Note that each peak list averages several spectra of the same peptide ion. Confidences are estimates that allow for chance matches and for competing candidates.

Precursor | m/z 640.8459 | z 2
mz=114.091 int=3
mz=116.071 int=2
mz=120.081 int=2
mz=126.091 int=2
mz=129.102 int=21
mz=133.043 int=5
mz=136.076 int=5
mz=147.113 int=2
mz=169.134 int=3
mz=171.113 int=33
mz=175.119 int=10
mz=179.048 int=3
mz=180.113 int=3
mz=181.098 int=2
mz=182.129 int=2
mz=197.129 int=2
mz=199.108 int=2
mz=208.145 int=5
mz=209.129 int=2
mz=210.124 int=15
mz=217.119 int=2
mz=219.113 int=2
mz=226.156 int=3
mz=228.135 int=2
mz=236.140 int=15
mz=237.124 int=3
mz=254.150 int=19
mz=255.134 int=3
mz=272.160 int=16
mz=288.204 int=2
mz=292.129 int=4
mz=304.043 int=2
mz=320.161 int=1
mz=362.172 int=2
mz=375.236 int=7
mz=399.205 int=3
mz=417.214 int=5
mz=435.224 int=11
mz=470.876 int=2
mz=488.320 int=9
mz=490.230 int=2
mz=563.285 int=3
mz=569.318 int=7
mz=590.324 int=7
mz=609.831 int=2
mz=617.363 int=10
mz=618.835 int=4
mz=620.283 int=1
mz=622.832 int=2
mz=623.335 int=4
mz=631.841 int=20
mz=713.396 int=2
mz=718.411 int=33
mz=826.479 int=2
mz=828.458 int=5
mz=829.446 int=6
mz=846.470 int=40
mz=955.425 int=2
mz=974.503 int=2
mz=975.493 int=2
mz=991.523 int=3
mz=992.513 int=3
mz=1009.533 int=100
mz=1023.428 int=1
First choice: [Acetyl]-TKYQTELSLR - 98%
Modified residues: acetylation on the N-terminus
Bond coverage: 9 of 9
Species: Homo sapiens
Order not shown by the fragments: none
Ion assignments: a1+ (116.07), Imm-Y (136.08), y1+ (175.12), b2-H2O+ (254.15), b2-NH3+ (255.13), b2+ (272.16), y2+ (288.20), int. YQ (292.13), y3+ (375.24), b3-H2O+ (417.21), b3+ (435.22), y4+ (488.32), b4+ (563.29), y9++ (569.32), y5+ (617.36), prec-H2O++ (631.84), y6+ (718.41), y7-H2O+ (828.46), y7-NH3+ (829.45), y7+ (846.47), y8-H2O+ (991.52), y8-NH3+ (992.51), y8+ (1009.53)

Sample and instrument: Origin (species): Homo sapiens. Precursor fragmentation: HCD.